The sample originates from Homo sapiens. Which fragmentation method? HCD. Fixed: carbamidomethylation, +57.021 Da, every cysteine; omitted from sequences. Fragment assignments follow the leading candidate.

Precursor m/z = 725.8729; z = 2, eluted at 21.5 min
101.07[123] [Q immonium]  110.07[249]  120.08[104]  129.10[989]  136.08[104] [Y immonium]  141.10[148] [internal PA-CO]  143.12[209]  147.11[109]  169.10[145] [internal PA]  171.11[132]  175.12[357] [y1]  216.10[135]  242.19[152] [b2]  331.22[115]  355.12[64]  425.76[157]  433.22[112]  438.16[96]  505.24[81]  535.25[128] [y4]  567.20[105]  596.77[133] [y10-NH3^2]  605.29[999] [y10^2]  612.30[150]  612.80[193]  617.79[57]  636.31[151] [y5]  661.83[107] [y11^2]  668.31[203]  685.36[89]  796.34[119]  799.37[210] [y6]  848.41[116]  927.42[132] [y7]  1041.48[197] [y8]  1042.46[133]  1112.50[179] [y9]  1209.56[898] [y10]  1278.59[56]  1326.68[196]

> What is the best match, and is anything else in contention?
KLPANQYTWSSR
Reliability: firm, 99%
Other candidates: none found

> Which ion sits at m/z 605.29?
m/z: 605.29 | Ion: y10^2 | Description: the last 10 residues (PANQYTWSSR), charge 2+

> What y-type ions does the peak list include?
y1, y4, y5, y6, y7, y8, y9, y10 and y11.

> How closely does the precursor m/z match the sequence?
Using the theoretical m/z of 725.8755, one obtains an error of -3.6 ppm.